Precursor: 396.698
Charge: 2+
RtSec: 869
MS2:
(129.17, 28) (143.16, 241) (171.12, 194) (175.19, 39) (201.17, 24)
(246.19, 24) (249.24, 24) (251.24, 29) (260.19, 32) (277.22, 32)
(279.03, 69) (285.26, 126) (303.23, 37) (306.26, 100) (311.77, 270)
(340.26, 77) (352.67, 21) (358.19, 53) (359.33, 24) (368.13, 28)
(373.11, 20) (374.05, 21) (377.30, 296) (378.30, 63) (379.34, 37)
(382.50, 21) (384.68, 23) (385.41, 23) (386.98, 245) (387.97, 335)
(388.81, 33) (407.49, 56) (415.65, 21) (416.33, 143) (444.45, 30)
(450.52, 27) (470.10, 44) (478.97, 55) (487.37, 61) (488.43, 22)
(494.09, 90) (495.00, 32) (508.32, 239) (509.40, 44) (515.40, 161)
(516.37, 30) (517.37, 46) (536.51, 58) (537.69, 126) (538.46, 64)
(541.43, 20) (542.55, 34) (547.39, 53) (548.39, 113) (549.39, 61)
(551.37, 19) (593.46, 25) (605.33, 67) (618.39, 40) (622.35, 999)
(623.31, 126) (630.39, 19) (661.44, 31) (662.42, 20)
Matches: {"GINMAMR": "99%"}
Calculated mass: 791.3782 Da; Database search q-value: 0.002; From protein: Bifunctional ligase/repressor BirA (birA, P06709); Protein positions: 206-212; Organism: Escherichia coli; Specificity: one end was not made by the enzyme
Marked peaks: y(5) (622.35), parent-H2O++ (387.97), y(3) (377.30), y(5)++ (311.77), a(2) (143.16), y(4) (508.32), b(2) (171.12), b(4) (416.33), y(5) M+1 (623.31), b(3) (285.26), y(2) (306.26), y(5)-NH3 (605.33), y(3) M+1 (378.30), b(5) (487.37), y(4) M+1 (509.40), b(6) (618.39), y(1) (175.19), b(5) M+1 (488.43)

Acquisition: Organism of origin: Homo sapiens. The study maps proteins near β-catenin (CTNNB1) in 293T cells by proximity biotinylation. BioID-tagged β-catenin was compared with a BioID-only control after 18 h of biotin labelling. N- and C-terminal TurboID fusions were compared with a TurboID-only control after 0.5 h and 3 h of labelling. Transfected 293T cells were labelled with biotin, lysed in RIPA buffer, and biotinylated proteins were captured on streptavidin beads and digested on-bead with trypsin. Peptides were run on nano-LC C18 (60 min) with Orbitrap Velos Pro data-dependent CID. Sample conditions: strain: HEK293T; material: cells, streptavidin pull-down of biotinylated proteins; genotype: BioID-CTNNB1 fusion, transient; treatment: biotin; dose: 50 µM biotin; time: 18 h biotin labelling; medium: DMEM with 10% fetal bovine serum. The digesting enzyme was trypsin. MS/MS on LTQ Orbitrap Velos, fragmentation by CID. Fragment masses are of low resolution, good to about 0.5 m/z.